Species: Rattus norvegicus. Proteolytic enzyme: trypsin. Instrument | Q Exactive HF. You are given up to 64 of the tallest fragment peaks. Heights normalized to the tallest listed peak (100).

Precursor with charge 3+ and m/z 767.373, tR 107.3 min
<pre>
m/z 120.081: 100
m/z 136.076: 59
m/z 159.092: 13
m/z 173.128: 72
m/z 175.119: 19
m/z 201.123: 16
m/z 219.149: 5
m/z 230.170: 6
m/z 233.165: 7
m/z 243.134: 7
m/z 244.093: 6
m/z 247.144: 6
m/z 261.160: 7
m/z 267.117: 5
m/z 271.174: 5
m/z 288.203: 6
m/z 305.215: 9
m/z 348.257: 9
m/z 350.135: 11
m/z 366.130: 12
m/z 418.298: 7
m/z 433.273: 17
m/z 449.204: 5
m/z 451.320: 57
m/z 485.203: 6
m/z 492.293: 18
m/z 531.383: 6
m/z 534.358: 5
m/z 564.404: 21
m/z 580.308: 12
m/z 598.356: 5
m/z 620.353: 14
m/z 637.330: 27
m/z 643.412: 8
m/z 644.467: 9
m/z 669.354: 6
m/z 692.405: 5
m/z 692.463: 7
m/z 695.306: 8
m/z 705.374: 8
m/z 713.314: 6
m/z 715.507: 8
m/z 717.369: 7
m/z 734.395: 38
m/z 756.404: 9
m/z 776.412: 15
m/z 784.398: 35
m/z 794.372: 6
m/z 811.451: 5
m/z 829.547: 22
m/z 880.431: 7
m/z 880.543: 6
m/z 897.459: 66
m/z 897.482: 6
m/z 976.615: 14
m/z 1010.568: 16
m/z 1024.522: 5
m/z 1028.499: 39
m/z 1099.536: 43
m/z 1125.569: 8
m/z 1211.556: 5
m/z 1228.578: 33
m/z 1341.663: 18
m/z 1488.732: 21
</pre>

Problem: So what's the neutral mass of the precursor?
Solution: 2299.097 Da, which is the difference m/z − 1.00728 multiplied by 3.

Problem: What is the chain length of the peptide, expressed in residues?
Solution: The peptide has 19 residues.

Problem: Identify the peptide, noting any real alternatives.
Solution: SIYSDFVFLEAMYNQGFIR
Confidence: 99%
Next best: n/a

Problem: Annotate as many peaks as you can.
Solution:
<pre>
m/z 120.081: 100 immonium F
m/z 136.076: 59 immonium Y
m/z 159.092: 13 n/a
m/z 173.128: 72 a2
m/z 175.119: 19 y1
m/z 201.123: 16 b2
m/z 219.149: 5 int(FV-28)
m/z 230.170: 6 n/a
m/z 233.165: 7 int(FL-28)
m/z 243.134: 7 int(LE)
m/z 244.093: 6 n/a
m/z 247.144: 6 int(FV)
m/z 261.160: 7 int(FL)
m/z 267.117: 5 n/a
m/z 271.174: 5 y2-17
m/z 288.203: 6 y2
m/z 305.215: 9 n/a
m/z 348.257: 9 n/a
m/z 350.135: 11 int(SDF)
m/z 366.130: 12 int(YSD)
m/z 418.298: 7 n/a
m/z 433.273: 17 n/a
m/z 449.204: 5 int(SDFV)
m/z 451.320: 57 n/a
m/z 485.203: 6 n/a
m/z 492.293: 18 y4
m/z 531.383: 6 n/a
m/z 534.358: 5 n/a
m/z 564.404: 21 n/a
m/z 580.308: 12 n/a
m/z 598.356: 5 n/a
m/z 620.353: 14 y5
m/z 637.330: 27 n/a
m/z 643.412: 8 n/a
m/z 644.467: 9 n/a
m/z 669.354: 6 n/a
m/z 692.405: 5 n/a
m/z 692.463: 7 n/a
m/z 695.306: 8 b6-18
m/z 705.374: 8 n/a
m/z 713.314: 6 b6
m/z 715.507: 8 n/a
m/z 717.369: 7 y6-17
m/z 734.395: 38 y6
m/z 756.404: 9 n/a
m/z 776.412: 15 n/a
m/z 784.398: 35 n/a
m/z 794.372: 6 b7-18
m/z 811.451: 5 n/a
m/z 829.547: 22 n/a
m/z 880.431: 7 y7-17
m/z 880.543: 6 n/a
m/z 897.459: 66 y7
m/z 897.482: 6 n/a
m/z 976.615: 14 n/a
m/z 1010.568: 16 n/a
m/z 1024.522: 5 n/a
m/z 1028.499: 39 y8
m/z 1099.536: 43 y9
m/z 1125.569: 8 n/a
m/z 1211.556: 5 y10-17
m/z 1228.578: 33 y10
m/z 1341.663: 18 y11
m/z 1488.732: 21 y12
</pre>

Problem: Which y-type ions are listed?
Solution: y1, y2, y4, y5, y6, y7, y8, y9, y10, y11 and y12.

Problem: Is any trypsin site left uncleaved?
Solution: No.

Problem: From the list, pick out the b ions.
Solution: b2 and b6.